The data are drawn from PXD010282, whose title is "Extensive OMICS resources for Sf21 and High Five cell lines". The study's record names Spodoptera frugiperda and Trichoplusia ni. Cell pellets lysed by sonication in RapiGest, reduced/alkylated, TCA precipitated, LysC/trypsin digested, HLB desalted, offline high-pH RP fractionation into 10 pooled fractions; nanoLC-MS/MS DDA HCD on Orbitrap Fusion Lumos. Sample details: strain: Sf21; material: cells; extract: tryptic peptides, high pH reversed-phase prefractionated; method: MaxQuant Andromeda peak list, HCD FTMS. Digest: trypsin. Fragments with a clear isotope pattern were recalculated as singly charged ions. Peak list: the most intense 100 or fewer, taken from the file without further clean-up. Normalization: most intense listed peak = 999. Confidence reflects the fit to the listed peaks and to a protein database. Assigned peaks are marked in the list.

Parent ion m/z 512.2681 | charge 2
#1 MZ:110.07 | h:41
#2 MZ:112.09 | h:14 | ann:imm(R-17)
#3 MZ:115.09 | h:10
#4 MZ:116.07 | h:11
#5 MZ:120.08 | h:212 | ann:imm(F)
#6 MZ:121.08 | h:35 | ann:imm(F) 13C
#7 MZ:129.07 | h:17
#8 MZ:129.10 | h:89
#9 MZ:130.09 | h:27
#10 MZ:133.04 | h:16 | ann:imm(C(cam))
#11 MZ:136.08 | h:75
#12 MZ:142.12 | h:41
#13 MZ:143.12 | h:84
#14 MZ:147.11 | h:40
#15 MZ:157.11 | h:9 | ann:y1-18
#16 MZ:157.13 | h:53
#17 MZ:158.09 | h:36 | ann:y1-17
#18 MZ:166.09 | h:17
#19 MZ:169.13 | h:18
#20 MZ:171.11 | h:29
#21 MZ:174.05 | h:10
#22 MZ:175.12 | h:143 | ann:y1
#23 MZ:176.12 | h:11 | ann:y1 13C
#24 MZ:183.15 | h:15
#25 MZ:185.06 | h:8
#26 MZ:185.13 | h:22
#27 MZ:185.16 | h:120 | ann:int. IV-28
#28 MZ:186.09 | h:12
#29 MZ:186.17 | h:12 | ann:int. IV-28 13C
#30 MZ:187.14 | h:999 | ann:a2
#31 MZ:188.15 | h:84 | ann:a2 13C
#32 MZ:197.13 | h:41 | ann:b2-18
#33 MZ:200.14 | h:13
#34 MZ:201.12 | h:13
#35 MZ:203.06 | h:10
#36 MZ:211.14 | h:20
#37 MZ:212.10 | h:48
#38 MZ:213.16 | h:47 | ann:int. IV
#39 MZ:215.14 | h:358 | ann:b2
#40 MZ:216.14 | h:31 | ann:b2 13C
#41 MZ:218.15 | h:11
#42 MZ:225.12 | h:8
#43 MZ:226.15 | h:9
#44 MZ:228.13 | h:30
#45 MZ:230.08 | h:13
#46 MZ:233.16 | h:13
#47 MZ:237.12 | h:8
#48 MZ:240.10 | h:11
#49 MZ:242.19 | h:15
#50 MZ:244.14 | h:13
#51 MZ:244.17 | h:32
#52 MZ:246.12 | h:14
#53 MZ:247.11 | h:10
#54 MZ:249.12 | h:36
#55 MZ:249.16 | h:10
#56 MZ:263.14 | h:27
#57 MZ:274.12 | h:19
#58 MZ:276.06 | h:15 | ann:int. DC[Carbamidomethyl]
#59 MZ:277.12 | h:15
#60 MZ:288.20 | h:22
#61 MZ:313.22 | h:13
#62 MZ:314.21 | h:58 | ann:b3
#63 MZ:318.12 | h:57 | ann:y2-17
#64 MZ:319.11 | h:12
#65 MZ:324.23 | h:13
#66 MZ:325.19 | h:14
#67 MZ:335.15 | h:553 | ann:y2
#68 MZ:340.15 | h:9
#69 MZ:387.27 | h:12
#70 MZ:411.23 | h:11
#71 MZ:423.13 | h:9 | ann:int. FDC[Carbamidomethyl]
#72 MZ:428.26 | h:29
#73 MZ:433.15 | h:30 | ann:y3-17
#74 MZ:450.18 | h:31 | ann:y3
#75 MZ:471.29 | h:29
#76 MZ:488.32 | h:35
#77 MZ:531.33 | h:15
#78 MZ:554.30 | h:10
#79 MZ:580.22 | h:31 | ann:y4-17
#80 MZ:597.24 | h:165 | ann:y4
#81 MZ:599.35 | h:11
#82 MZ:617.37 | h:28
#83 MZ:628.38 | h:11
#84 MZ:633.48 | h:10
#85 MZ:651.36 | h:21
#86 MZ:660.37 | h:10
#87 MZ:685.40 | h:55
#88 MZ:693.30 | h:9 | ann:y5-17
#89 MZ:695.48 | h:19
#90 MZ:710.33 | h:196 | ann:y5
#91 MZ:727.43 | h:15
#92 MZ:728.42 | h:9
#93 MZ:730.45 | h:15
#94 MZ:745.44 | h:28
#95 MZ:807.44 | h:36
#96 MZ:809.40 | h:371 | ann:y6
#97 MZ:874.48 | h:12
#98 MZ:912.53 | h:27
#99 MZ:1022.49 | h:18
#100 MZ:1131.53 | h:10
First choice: TIVIFDC[Carbamidomethyl]R
Posterior probability: 50%
Alternative assignments: TLVIFDC[Carbamidomethyl]R (prob. 50%)
The I/L forms fit the peaks equally well.
Neutral mass: 1022.522 Da